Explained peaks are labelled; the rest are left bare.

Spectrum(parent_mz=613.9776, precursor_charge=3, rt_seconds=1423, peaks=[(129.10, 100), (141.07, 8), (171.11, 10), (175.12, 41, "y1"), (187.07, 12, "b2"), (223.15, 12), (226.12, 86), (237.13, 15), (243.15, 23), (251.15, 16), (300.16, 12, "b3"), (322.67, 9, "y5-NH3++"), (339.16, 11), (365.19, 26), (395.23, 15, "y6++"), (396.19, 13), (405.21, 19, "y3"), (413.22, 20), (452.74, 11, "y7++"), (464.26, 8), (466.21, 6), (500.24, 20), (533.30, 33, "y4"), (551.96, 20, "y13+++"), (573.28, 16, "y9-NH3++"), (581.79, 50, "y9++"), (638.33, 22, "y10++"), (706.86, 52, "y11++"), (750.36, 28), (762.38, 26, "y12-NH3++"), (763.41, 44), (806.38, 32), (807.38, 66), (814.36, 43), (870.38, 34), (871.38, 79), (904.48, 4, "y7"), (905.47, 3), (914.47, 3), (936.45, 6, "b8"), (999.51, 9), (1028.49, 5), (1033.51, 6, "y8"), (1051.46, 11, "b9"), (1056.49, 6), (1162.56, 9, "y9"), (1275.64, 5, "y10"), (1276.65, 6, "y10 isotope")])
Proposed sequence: ADIQHLEEDKQKTER (0.99)
Modified residues: none
Chemical formula: C76H126N24O29
Calculated monoisotopic mass: 1838.9123 Da
Precursor error: -0.7 ppm
Bonds covered: 11 of 14
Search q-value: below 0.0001
From protein: Centrosomal protein of 55 kDa (Cep55, Q8BT07)
Residues: 288-302
Protein's organism: Mus musculus
Observed mass: 1838.911 Da

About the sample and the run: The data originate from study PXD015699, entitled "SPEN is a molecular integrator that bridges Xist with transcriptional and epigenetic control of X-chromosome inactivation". The sample analysed here came from Mus musculus. The sample: material: nuclear extract; extract: GFP-trap immunoprecipitate. Protease: trypsin. These are HCD spectra acquired on Q Exactive HF-X.